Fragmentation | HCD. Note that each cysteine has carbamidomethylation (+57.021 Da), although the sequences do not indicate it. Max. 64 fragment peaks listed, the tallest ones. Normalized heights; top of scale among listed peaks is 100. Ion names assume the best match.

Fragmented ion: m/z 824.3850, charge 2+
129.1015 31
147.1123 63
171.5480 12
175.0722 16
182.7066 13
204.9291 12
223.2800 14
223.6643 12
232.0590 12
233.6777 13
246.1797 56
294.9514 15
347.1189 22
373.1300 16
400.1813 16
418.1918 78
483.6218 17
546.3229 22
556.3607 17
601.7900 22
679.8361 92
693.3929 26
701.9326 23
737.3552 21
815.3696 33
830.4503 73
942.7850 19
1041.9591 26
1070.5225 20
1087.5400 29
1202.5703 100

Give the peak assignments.
y(1) +K (147.1123); y(2) +V (246.1797); y(5) +SNV (546.3229); y(6) +F (693.3929); y(7) +H (830.4503); y(9) +QE (1087.5400); y(10) +D (1202.5703); y(10)²⁺ (601.7900); y(12)²⁺ +GV (679.8361); y(13)²⁺ +N(+0.98) (737.3552); b(2) +SS (175.0722); b(4) +N(+0.98)G (347.1189); y(1)-H2O (129.1015); y(9)-NH3 (1070.5225); parent-H2O²⁺ (815.3696); internal-GVDQ (400.1813)

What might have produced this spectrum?
1) SSN(+0.98)GVDQEHFSNVVK (99%)